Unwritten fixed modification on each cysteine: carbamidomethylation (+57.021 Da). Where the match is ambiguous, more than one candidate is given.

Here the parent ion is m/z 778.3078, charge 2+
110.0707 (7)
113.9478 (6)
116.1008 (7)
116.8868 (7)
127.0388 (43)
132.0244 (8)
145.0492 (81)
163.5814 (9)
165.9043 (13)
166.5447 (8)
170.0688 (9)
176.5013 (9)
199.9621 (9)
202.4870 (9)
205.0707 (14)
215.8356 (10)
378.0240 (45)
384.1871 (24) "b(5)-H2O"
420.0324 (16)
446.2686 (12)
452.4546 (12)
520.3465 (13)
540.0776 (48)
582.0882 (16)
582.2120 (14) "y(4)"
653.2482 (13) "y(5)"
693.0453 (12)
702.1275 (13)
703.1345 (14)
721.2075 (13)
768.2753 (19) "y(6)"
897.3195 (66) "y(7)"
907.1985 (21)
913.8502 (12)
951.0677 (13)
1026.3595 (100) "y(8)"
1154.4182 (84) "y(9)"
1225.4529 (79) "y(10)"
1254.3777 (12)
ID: TTGAAQEEDACSCR
Assignment confidence: near certain, 99%
Mods: only the fixed ones
Molecular formula: C57H94N20O27S2
Precursor mass error: -1.8 ppm
Intensity explained: 43%
Bonds covered: 7 of 13
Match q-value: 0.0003
Protein match: Tumor necrosis factor receptor superfamily member 9 (Tnfrsf9, P20334)
Protein's organism: Mus musculus
Neutral mass: 1554.601 Da
Order not fixed by the main ion series: T1-A4, C11-R14

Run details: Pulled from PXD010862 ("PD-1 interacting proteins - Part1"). The analysed material came from Mus musculus. Conditions of this sample: material: CD4+ effector T cells; extract: Strep-Tactin affinity purification of PD-1 complexes. Digestion enzyme: trypsin. The instrument in this experiment was Orbitrap Fusion Lumos. Where isotope peaks gave a fragment's charge, it was converted to its singly charged m/z.